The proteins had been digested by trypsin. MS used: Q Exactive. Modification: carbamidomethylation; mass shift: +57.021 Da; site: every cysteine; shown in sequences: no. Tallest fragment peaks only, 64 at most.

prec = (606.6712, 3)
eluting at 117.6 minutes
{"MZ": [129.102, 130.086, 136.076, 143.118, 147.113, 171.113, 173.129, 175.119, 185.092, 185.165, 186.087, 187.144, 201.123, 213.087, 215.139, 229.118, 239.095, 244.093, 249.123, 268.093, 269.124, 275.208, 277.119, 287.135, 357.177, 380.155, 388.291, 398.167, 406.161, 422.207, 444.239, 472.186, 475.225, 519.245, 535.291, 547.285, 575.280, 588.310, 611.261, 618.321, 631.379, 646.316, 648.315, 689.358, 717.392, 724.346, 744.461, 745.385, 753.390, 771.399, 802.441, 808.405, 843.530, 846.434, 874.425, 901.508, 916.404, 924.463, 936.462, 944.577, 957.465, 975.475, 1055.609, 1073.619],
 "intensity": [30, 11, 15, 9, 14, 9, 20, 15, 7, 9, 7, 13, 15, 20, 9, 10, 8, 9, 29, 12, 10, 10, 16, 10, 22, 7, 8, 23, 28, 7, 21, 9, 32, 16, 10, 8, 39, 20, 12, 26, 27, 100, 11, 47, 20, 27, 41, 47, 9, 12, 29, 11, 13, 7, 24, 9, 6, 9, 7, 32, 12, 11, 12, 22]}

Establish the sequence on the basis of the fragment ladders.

A neutral mass of 1816.992 Da follows from the precursor at m/z 606.6712 with charge 3+.

With water plus a proton (19.018) as the starting point, the y ladder from the C-terminus reads:
y1 147.113: +128.095 = K
y2 275.208: +128.095 = K
y3 388.291: +113.083 = L/I
y5 631.379: +243.088 = a gap (could be D + Q, or E + N, or G + W, in either order)
y6 744.461: +113.082 = L/I
y7 843.530: +99.069 = V
y8 944.577: +101.047 = T
y9 1073.619: +129.042 = E
Taking the last y ion from MH+ leaves 744.38 = a gap, not read here

Starting from a proton (1.007), the b series reads from the N-terminus:
b? 444.239: +443.232 = a gap, not read here
b? 575.280: +131.041 = M
b? 646.316: +71.036 = A
b? 745.385: +99.069 = V
b? 874.425: +129.040 = E
b? 975.475: +101.050 = T

Putting the steps together: [gap 443.232]MAVETVL[gap 243.088]LKK. This is not a full sequence. Mass does not tell L from I, so L stands for either.

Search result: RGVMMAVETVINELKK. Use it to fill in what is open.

443.232 = RGVM (calculated 443.231)
243.088 = NE (calculated 243.086)
The whole peptide comes to 1816.990 Da, against 1816.992 measured.

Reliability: 99%
Peak assignments:
y(1)-H2O+ 129.102
y(1)-NH3+ 130.086
y(1)+ 147.113
y(2)+ 275.208
int INE 357.177
y(3)+ 388.291
b(4)+ 444.239
a(5)+ 547.285
b(5)+ 575.280
a(6)+ 618.321
y(5)+ 631.379
b(6)+ 646.316
a(7)+ 717.392
y(6)+ 744.461
b(7)+ 745.385
y(7)+ 843.530
a(8)+ 846.434
b(8)+ 874.425
y(8)+ 944.577
b(9)-H2O+ 957.465
b(9)+ 975.475
y(9)-H2O+ 1055.609
y(9)+ 1073.619